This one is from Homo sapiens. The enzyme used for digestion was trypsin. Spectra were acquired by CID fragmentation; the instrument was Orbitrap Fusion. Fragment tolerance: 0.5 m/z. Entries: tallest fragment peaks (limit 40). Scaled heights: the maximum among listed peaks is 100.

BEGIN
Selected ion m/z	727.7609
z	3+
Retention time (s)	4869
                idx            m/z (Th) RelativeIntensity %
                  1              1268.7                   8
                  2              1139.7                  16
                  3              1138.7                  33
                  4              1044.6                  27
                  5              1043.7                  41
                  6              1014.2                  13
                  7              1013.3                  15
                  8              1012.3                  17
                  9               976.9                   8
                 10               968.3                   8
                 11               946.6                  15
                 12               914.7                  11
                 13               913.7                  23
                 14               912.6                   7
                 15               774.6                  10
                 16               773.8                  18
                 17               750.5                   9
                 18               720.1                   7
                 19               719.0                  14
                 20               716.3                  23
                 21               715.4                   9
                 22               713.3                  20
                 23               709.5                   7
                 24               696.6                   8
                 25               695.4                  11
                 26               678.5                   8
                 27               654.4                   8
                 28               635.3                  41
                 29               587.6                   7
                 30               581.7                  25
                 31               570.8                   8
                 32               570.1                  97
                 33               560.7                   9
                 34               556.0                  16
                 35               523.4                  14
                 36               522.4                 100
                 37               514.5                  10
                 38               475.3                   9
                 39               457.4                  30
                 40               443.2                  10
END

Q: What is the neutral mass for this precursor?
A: The neutral mass is 2180.261 Da, from (m/z − 1.00728) × 3.

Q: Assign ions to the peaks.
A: 457.4 y2-H2O or b4++ | 522.4 y7++ | 570.1 b6++ | 587.6 b1 | 635.3 y3 or y9++ | 716.3 b9++ | 750.5 y4 | 913.7 b4 | 914.7 b4 M+1 | 946.6 y6 | 1043.7 y7 | 1044.6 y7 M+1 | 1138.7 b6 | 1139.7 b6 M+1 | 1268.7 y9

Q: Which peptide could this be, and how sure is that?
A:
- [TMT6plex]-K[TMT6plex]QPTPQPPVDC[Carbamidomethyl]VK[TMT6plex] (prob. 99%)

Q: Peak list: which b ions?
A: b1, b4, b6 and b9.

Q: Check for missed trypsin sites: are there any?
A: Missed sites: 1, after K1.